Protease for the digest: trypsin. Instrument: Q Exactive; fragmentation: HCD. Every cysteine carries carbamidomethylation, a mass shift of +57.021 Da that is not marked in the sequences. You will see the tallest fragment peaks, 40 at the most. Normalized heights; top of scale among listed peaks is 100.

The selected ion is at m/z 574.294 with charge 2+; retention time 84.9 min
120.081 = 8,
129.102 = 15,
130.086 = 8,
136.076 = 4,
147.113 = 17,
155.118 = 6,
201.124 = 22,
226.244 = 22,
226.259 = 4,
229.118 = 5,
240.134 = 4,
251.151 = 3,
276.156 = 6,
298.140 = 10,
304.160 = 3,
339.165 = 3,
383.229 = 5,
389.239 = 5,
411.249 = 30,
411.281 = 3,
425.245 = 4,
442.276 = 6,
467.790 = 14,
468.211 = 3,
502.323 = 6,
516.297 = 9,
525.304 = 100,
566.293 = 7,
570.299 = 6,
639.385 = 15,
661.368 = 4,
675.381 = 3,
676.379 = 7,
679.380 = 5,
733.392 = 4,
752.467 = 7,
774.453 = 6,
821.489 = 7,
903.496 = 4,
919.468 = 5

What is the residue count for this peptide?
9 amino acid residues.

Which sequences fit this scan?
DLS(ph)IHLLEK (0.99)

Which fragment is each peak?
{"y1": 147.11, "y2": 276.16, "y3": 389.24, "y4": 502.32, "y5": 639.39, "y6": 752.47, "y7": 919.47, "b2": 229.12, "y1-H2O": 129.10, "y1-NH3": 130.09, "y7-H3PO4": 821.49, "y7-H3PO4^2+": 411.25, "y8-H3PO4^2+": 467.79, "b3-H3PO4": 298.14, "b6-H3PO4": 661.37, "b7-H3PO4": 774.45, "b8-H3PO4": 903.50, "a2": 201.12, "precursor-H3PO4^2+": 525.30, "int(IH)": 251.15}

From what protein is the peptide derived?
TBC1 domain family member 15 (At5g52580, F4KG91), residues 243 to 251 (other genes whose proteins hold it: 3).

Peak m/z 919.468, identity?
m/z 919.468 is assigned as y7, that is, the last 7 residues (SIHLLEK), charge 1+.

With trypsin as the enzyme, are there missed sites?
No missed cleavages.